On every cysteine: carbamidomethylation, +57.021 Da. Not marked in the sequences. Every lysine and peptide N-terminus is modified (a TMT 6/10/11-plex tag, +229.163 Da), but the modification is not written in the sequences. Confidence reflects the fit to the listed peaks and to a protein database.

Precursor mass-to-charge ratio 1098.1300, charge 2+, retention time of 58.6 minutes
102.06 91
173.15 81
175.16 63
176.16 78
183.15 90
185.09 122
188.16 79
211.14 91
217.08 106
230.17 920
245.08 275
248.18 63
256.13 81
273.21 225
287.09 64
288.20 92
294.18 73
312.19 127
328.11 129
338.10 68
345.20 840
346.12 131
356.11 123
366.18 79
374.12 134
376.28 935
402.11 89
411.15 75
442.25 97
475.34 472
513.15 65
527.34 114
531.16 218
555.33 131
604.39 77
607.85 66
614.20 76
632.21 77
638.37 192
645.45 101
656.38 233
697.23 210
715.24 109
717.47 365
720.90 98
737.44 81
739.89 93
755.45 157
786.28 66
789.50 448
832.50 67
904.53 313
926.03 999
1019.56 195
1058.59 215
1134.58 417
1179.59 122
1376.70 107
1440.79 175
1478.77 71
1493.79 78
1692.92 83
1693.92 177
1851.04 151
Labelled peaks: 376.28 (y1), 475.34 (y2), 604.39 (y3), 717.47 (y4), 832.50 (y5), 1058.59 (y7), 607.85 (y8++), 1440.79 (y10), 720.90 (y10++), 1851.04 (y14), 926.03 (y14++), 345.20 (b1), 442.25 (b2), 555.33 (b3), 656.38 (b4), 755.45 (b5), 1478.77 (b11), 739.89 (b11++), 638.37 (b4-H2O), 737.44 (b5-H2O), 527.34 (a3), 183.15 (internal PI-CO), 211.14 (internal PI), 217.08 (internal ED-CO), 245.08 (internal ED), 294.18 (internal PIT-H2O), 312.19 (internal PIT), 102.06 (imm. E), 230.17 (intact tag)
Top candidate: DPITVPERPEDLEVK
Est. probability: 0.90
Competing matches: none found
Elemental formula: C92[13C]8H165N21[15N]2O31
Theoretical neutral mass: 2194.2251 Da
Matched intensity: 61%
Bonds covered: 12 of 14
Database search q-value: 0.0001
Organism: Mus musculus
Neutral mass: 2194.245 Da

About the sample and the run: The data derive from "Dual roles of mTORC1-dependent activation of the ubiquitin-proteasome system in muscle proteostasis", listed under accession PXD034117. Sample organism: Mus musculus. Sample conditions: material: skeletal muscle. The proteins had been digested by trypsin. For these measurements the instrument was Q Exactive HF.